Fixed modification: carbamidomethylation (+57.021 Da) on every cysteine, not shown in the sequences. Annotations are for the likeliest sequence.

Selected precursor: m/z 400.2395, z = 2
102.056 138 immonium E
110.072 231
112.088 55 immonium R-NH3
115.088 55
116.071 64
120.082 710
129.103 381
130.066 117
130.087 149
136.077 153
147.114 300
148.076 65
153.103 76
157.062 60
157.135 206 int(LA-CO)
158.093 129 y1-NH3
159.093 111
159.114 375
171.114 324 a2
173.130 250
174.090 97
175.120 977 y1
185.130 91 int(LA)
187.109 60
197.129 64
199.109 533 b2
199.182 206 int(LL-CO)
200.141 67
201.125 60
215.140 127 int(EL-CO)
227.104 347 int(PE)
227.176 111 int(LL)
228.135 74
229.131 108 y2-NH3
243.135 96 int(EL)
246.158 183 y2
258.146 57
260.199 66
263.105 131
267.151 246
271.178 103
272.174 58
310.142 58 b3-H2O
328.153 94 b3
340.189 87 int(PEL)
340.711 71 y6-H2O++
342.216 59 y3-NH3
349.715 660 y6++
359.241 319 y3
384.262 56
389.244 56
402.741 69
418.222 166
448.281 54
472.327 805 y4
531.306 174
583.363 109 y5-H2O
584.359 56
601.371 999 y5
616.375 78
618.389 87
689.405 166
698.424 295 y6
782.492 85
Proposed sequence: TPELLAR [99%]
Formula: C35H62N10O11; Matched intensity: 58%; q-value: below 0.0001; Protein's organism: Candida albicans; Measured neutral mass: 798.464 Da; Order not fixed by the main ion series: none

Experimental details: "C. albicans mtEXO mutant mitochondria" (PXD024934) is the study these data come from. The sample was obtained from Candida albicans. Sample details: material: isolated mitochondria; extract: FASP trypsin digest. Enzymatic digestion was performed using trypsin. The fragmentation method was HCD, and the measurements were made on LTQ Orbitrap Elite.